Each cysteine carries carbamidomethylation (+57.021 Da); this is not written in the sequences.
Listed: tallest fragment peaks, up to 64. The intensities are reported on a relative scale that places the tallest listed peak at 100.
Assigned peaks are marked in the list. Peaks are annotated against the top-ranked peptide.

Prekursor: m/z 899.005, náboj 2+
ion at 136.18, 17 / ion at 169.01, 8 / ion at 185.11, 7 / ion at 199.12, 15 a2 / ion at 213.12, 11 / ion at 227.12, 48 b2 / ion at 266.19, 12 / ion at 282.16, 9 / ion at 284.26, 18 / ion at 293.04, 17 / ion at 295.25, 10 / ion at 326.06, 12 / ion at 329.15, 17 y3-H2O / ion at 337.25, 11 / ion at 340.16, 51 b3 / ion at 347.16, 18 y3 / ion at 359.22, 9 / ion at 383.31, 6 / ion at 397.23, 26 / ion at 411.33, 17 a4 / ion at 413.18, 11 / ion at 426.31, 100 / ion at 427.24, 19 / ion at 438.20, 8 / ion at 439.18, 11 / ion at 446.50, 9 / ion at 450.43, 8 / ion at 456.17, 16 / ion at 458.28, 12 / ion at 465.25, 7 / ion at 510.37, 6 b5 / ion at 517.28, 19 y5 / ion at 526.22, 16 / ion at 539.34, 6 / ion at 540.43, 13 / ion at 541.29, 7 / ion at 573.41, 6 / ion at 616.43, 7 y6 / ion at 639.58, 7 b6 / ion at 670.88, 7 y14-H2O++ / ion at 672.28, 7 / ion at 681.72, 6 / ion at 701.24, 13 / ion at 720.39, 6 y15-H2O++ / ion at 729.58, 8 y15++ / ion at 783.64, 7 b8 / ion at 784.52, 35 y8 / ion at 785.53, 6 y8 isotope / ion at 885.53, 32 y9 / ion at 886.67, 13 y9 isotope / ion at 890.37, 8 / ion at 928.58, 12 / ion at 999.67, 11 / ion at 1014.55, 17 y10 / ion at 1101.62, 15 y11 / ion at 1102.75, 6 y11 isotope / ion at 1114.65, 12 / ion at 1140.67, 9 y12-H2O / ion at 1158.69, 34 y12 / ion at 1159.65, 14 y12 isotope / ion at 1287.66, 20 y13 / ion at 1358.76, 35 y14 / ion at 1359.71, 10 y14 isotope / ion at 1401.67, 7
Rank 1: LLLVAEGSETPAVAVAEK
Confidence: firm
Runners-up: none in contention
Mods: none; Elemental formula: C80H137N19O27; Calculated mass: 1795.9931 Da; Intensity explained: 49%; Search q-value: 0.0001; Residues whose order the peaks leave open: P11-A12, A14-V15, A16-K18

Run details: The sample was taken from Methylorubrum extorquens PA1. Sample conditions: strain: PA1; material: bacterial cells. Digestion protease: trypsin. Fragment spectra were generated by HCD and measured on Orbitrap Fusion. Low-resolution MS/MS; allow 0.5 m/z on fragment masses.